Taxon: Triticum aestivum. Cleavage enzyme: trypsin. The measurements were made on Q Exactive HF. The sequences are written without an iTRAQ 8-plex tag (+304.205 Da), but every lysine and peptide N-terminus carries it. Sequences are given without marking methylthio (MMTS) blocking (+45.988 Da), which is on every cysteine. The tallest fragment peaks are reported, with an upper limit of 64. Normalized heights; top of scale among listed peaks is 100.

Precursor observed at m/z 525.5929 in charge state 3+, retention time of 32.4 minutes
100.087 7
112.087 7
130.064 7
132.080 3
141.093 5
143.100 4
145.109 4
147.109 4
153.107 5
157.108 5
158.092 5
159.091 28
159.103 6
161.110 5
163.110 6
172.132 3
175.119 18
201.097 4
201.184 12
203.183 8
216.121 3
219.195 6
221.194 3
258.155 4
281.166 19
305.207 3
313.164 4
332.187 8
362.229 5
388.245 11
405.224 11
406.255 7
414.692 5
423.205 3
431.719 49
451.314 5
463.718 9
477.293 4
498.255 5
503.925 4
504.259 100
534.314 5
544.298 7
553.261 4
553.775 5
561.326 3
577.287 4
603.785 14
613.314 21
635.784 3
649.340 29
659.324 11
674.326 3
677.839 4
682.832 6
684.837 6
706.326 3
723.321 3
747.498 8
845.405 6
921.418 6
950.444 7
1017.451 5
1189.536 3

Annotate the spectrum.
y1 +R = 175.12, y4²⁺ +RFM(ox) = 313.16, y6²⁺ +WD = 463.72, b1 +T = 406.26, b2 +A = 477.29, b3 +G = 534.31, b4 +D = 649.34, b6 +WD = 950.44, b7²⁺ +R = 553.78, y1-H2O = 157.11, y1-NH3 = 158.09, y2-CH4SO = 258.16, y3-CH4SO = 405.22, y4-CH4SO²⁺ = 281.17, y5-NH3 = 723.32, y6-CH4SO²⁺ = 431.72, p-CH4SO³⁺ = 504.26, immonium R-NH3 = 112.09, immonium W = 159.09, whole tag = 305.21

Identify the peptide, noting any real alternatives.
{"TAGDWDRFM(ox)R": 0.99}

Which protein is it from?
Photosystem II reaction center Psb28 protein (CFC21_036900, A0A9R1F8X3), residues 184 to 193 (other genes whose proteins hold it: 2).